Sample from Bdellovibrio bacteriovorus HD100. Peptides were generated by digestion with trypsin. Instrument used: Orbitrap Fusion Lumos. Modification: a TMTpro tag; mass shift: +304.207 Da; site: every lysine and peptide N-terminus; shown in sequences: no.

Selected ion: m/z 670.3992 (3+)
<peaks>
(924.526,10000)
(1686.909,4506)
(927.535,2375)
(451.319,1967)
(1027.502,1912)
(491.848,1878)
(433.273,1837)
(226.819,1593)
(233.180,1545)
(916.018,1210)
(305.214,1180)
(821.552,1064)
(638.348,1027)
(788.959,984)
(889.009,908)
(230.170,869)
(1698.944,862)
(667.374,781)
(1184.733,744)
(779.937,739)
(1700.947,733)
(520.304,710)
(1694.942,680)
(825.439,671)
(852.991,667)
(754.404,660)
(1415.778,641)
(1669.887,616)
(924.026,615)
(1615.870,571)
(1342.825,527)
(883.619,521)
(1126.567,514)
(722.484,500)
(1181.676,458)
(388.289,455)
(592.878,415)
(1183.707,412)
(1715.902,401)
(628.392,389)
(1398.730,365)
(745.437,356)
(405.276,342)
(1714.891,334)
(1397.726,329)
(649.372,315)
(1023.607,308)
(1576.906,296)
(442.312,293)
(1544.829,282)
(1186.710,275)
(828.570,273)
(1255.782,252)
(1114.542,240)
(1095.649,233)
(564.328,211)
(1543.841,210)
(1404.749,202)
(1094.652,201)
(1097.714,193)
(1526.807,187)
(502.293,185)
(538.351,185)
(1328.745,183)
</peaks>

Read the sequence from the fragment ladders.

Precursor at m/z 670.3992 and 3+, hence neutral mass 2008.176 Da.

y fragments, read from the C-terminus, starting with one water and one proton (19.018):
y1 451.319: +432.301 = K(+304.21)
y2 883.619: +432.300 = K(+304.21)
y4 1097.714: +214.095 = a mass that would fit D + V
y5 1184.733: +87.019 = S
y6 1255.782: +71.049 = A
y7 1342.825: +87.043 = S
y9 1576.906: +234.081 = a mass that would fit A + Y, or F + S, or M(+15.99) + S
Difference between MH+ and the last y ion: 432.28 = Q with the terminal +304.21

b ions, from the N-terminus, starting at a proton (1.007):
b1 433.273: +432.266 = Q with the terminal +304.21
b2 520.304: +87.031 = S
b3 667.374: +147.070 = F
b4 754.404: +87.030 = S
b5 825.439: +71.035 = A
b7 1027.502: +202.063 = a mass that would fit A + M, or C + V, or D + S
b8 1126.567: +99.065 = V
The gap from the last b ion to the whole peptide (MH+, less water) is 864.61, which corresponds to tentatively K(+304.21) + K(+304.21)

Between the cleavages of b 1027.502 and y 1097.714, by the precursor mass: 115.03 = D

matched_peptide = QSFSASDVKK; calculated_mass = 2008.177 Da.

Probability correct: 99%
Fragment assignments: 451.319 y(1); 1027.502 b(7); 491.848 y(3)++; 433.273 b(1); 305.214 cleaved tag; 788.959 y(9)++; 667.374 b(3); 1184.733 y(5); 779.937 b(9)++; 520.304 b(2); 825.439 b(5); 754.404 b(4); 1342.825 y(7); 883.619 y(2); 1126.567 b(8); 592.878 y(5)++; 628.392 y(6)++; 745.437 y(8)++; 405.276 a(1); 1576.906 y(9); 442.312 y(2)++; 1255.782 y(6); 1097.714 y(4); 502.293 b(2)-H2O